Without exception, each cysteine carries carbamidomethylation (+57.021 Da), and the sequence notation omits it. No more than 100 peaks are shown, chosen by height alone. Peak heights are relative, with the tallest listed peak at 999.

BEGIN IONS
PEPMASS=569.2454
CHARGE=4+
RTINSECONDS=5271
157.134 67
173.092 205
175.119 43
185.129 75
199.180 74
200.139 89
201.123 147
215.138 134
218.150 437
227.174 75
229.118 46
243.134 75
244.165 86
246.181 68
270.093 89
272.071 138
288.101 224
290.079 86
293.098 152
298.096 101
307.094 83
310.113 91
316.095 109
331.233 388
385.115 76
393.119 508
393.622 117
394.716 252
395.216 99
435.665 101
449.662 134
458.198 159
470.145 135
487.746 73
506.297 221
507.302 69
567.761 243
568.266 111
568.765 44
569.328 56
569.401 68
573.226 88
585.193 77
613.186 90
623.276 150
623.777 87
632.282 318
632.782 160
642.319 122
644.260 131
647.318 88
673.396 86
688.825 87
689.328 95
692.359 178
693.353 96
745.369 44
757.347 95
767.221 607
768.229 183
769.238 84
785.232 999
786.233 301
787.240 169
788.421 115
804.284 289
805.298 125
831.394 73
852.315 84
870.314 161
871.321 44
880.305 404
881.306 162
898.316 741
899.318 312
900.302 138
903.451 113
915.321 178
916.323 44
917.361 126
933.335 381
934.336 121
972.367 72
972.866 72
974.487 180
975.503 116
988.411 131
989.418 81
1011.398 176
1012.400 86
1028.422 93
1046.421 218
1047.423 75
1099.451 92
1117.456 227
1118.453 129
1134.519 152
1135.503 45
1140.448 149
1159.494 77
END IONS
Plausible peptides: {"(+26)-ECCHGDLLECADDRADLAK": 0.85}
Monoisotopic mass: 2272.9511 Da | Mass error: +0.6 ppm | Cleavages seen: 12 of 18 | Precursor neutral mass: 2272.952 Da
Fragment matches: b6 785.232, b7 898.316, b6-H2O 767.221, b6++ 393.119, y2 218.150, b7-H2O 880.305, y3 331.233, y11++ 632.282, b7 iso1 899.318, b6 iso1 786.233, y7++ 394.716, a2 288.101, b6-H2O iso1 768.229, y9 974.487, b8 1011.398, b6 iso2 787.240, b7-H2O iso1 881.306, y11++ iso1 632.782, int(ADDR) 458.198, y10 1134.519, y11-H2O++ 623.276, b9 1140.448, y2-NH3 201.123, int(EC-H2O) 272.071, int(CHGD) 470.145, b7++ 449.662, int(LE-CO) 215.138, b6++ iso1 393.622, y7 788.421, y8 903.451, b2 316.095, int(CH) 298.096, y7++ iso1 395.216, y12++ iso1 689.328, int(HGD) 310.113, b4 613.186, y2-H2O 200.139, y11-H2O++ iso1 623.777, y12++ 688.825, int(EC) 290.079, b8 iso1 1012.400, y6 673.396, b6-H2O iso2 769.238, b4++ 307.094, a4 585.193, int(LA) 185.129, int(LE) 243.134, int(LL) 227.174, int(LL-CO) 199.180, y15++ 831.394, y9++ 487.746, b16++ 972.367, b16++ iso1 972.866, int(LA-CO) 157.134, int(DL) 229.118, y13++ 745.369

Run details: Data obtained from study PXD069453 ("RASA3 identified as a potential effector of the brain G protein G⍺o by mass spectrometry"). The sample was prepared from Mus musculus. Sample details: material: whole brain lysate immunoprecipitate; treatment: anti-Gαo IP, GDP; dose: 100 µM nucleotide; extract: gel plug in-gel tryptic digest. The protease used was trypsin. Run on Q Exactive Plus.